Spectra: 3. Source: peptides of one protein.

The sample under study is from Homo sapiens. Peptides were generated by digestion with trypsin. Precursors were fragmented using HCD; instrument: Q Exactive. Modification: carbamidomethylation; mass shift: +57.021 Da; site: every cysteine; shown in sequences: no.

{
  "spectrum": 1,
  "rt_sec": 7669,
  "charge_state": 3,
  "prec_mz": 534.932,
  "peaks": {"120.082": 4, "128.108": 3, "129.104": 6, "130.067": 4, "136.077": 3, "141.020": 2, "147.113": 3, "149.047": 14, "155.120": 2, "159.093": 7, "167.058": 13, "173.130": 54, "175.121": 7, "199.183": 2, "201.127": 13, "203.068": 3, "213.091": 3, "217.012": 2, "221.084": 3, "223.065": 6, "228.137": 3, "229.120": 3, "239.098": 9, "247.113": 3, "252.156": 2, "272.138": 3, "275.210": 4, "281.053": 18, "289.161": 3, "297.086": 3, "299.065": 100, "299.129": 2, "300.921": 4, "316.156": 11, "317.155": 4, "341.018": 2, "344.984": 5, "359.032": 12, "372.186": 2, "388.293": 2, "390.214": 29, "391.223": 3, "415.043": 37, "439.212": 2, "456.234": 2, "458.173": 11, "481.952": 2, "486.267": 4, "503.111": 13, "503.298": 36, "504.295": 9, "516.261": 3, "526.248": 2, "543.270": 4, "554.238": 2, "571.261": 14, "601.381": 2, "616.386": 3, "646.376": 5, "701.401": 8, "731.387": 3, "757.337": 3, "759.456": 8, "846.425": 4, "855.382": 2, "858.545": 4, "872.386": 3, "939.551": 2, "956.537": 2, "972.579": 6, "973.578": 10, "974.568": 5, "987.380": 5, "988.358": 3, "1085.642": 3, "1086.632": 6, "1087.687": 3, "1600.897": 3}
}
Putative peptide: DPMNIWDDIITNR
ID confidence: almost certain
Identified fragments: immonium W (159.09), y1 (175.12), b2 (213.09), y4^2+ (252.16), y2-NH3 (272.14), y2 (289.16), y3 (390.21), int. PMNI (456.23), b4 (458.17), y4-NH3 (486.27), y4 (503.30), b5-NH3 (554.24), b5 (571.26), y5 (616.39), b6 (757.34), y7 (846.43), b8 (987.38)

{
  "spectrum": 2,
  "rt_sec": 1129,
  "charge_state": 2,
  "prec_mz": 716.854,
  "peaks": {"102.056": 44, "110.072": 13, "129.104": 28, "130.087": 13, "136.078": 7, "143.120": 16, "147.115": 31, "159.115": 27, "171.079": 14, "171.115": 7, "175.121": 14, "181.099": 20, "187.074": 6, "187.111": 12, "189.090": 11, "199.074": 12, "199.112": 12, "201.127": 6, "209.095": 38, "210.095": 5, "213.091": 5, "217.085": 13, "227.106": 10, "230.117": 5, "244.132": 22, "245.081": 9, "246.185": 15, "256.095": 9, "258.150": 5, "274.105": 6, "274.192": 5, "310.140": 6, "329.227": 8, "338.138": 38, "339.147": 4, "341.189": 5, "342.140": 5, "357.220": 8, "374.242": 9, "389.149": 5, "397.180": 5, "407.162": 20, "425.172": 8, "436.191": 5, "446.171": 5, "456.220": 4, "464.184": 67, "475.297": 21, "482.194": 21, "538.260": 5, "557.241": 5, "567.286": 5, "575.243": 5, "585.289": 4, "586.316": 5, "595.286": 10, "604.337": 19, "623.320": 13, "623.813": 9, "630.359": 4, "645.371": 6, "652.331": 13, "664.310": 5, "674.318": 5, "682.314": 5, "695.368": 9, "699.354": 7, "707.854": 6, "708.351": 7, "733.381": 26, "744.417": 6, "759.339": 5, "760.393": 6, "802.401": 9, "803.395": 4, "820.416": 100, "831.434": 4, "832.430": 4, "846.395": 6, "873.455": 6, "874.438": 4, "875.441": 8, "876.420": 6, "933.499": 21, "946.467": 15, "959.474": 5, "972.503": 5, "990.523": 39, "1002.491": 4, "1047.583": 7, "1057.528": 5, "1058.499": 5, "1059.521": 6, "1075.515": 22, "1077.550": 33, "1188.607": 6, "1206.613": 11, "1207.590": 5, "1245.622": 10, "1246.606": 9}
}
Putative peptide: EPESGLSEETQVK
ID confidence: almost certain
Identified fragments: a1 (102.06), y1-H2O (129.10), y1-NH3 (130.09), int. GL-CO (143.12), y1 (147.12), int. GL (171.12), int. ES-CO (189.09), int. ES-H2O (199.07), a2 (199.11), int. LS (201.13), b2-H2O (209.10), int. ES (217.09), b2 (227.11), int. TQ (230.12), y2 (246.19), int. ESG-H2O (256.10), int. SGL (258.15), int. ESG (274.11), b3-H2O (338.14), y3-NH3 (357.22), y3 (374.24), b4-H2O (425.17), y4 (475.30), b5-H2O (482.19), y11-NH3^2+ (595.29), y5 (604.34), y12^2+ (652.33), b7-H2O (682.31), precursor-H2O^2+ (707.85), precursor-H2O^2+ isotope (708.35), y6 (733.38), y7-H2O (802.40), y7-NH3 (803.40), y7 (820.42), y8 (933.50), y9-H2O (972.50), y9 (990.52), y10 (1077.55)

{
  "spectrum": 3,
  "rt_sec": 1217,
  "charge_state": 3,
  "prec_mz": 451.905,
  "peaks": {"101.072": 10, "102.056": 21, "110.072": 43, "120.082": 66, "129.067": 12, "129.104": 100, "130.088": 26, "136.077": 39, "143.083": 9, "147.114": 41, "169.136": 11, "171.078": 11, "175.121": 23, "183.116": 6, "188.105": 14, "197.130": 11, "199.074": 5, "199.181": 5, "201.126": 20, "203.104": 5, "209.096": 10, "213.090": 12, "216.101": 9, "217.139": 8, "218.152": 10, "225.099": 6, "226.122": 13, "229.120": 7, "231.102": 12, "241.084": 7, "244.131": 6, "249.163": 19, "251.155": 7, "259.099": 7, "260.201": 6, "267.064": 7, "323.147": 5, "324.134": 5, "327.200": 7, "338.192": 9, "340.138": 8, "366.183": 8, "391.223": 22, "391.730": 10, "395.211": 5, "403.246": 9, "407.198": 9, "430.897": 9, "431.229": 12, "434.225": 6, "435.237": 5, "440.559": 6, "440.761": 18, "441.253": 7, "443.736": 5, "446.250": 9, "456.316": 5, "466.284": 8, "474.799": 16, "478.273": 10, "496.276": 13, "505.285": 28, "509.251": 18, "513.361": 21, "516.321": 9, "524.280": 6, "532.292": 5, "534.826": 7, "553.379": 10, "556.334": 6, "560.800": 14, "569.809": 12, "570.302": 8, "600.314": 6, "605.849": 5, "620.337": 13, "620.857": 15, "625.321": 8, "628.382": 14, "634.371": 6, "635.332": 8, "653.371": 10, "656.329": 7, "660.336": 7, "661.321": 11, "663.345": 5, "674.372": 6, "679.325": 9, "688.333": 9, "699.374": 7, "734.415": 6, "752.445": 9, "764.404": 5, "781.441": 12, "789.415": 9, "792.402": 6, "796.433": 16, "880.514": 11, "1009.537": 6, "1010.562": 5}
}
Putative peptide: NTEEVFRPYAK
ID confidence: almost certain
Identified fragments: immonium E (102.06), immonium F (120.08), y1-H2O (129.10), y1-NH3 (130.09), immonium Y (136.08), y1 (147.11), a2 (188.11), b2-NH3 (199.07), y2-NH3 (201.13), b2 (216.10), y2 (218.15), y6^2+ (391.22), int. VFR (403.25), y7^2+ (440.76), y4 (478.27), y8-H2O^2+ (496.28), y8^2+ (505.29), int. EVFR (532.29), y9-H2O^2+ (560.80), y9^2+ (569.81), y10^2+ (620.34), y5 (634.37), y6-NH3 (764.40), y6 (781.44), y7 (880.51), y8 (1009.54)

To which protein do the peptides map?
DNA-dependent protein kinase catalytic subunit (PRKDC, P78527).